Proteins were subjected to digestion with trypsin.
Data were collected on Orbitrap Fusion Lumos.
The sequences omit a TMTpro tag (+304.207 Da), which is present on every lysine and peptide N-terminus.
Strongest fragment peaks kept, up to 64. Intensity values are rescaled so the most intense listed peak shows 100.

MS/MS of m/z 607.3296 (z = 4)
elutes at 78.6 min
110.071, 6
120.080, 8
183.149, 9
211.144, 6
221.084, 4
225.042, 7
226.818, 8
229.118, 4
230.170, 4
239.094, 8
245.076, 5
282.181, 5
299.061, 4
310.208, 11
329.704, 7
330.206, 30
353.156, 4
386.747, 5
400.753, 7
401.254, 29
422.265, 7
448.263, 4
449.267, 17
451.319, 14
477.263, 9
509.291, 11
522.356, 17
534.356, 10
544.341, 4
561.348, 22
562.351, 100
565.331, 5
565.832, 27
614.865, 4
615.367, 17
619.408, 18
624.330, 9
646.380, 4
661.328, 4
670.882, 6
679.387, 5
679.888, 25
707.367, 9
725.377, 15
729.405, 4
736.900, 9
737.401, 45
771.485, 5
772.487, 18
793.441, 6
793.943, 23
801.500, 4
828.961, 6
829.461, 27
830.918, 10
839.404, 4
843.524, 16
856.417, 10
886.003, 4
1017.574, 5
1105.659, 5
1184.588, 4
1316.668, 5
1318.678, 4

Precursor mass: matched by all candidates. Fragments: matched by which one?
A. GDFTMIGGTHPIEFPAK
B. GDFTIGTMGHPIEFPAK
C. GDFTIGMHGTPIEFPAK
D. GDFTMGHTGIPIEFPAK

A

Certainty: 99%
Fragment annotation: y3 (619.408), y2 (522.356), a2 (449.267), b4 (725.377), y1 (451.319), y3^2 (310.208), b5 (856.417), b13^2 (830.918), b2 (477.263), b4-H2O (707.367), b3 (624.330), imm F (120.080), imm H (110.071), y7 (1105.659), y11^2 (729.405), b10^2 (661.328), b9 (1184.588), GGTH internal (353.156), y5^2 (448.263)
Probable co-eluting peptide: GSLPIALDEVITDGHKR/4 at m/z 608.11, with b3 (562.351), b5 (772.487), y4 (801.500), b6 (843.524), y6 (1017.574)